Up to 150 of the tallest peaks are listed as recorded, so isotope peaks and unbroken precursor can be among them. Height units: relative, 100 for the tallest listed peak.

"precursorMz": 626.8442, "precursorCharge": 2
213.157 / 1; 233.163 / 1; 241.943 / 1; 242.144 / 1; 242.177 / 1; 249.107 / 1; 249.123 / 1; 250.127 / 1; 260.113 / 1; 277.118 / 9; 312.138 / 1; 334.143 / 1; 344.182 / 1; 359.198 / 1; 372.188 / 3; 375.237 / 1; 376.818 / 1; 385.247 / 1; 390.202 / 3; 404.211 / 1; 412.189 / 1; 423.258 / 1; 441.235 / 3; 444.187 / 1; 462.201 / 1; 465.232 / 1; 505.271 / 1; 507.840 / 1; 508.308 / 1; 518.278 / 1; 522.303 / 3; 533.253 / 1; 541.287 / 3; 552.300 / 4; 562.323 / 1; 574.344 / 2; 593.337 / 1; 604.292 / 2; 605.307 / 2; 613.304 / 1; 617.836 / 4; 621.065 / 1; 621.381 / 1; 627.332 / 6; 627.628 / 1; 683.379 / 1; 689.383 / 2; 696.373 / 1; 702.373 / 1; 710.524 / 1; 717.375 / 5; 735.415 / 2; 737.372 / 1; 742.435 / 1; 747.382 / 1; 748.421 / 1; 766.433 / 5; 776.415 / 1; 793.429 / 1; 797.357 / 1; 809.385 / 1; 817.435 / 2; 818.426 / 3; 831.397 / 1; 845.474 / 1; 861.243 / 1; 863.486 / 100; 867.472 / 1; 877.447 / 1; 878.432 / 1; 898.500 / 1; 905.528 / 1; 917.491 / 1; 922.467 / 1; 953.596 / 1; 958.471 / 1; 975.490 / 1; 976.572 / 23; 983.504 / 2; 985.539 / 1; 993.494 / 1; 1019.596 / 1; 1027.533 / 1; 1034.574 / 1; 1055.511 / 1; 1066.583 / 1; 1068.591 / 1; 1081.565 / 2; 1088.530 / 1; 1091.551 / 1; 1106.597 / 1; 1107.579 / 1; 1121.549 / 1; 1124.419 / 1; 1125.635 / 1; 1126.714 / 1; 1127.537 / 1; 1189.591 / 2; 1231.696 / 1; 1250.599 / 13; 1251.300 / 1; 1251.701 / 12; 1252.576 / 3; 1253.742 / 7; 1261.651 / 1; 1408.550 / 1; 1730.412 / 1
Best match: EFLPK[hydroxyisobutyryl]EYIK 90%
Modifications: hydroxyisobutyrylation on K5
Formula: C61H93N11O17
Explained intensity: 57%
Cleavages seen: 7 of 8
Protein match: Talin-2 (Tln2, Q71LX4)
Position in protein: 266-274
Protein's organism: Mus musculus
What each peak is: 423.258 y3 | 552.300 y4 | 766.433 y5 | 863.486 y6 | 976.572 y7 | 562.323 y8++ | 277.118 b2 | 390.202 b3 | 993.494 b7 | 748.421 y5-H2O | 845.474 y6-H2O | 372.188 b3-H2O | 683.379 b5-H2O | 975.490 b7-H2O | 249.123 a2 | 617.836 precursor-H2O++ | 344.182 internal-K[hydroxyisobutyryl]E | 441.235 internal-PK[hydroxyisobutyryl]E | 250.127 a2 M+1

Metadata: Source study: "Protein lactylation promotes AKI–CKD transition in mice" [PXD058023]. The sample analysed here came from Mus musculus. Recorded for this sample: material: kidney. Cleavage enzyme: trypsin. Source instrument: timsTOF Pro. The software merged each recognised isotope cluster into one peak at charge 1.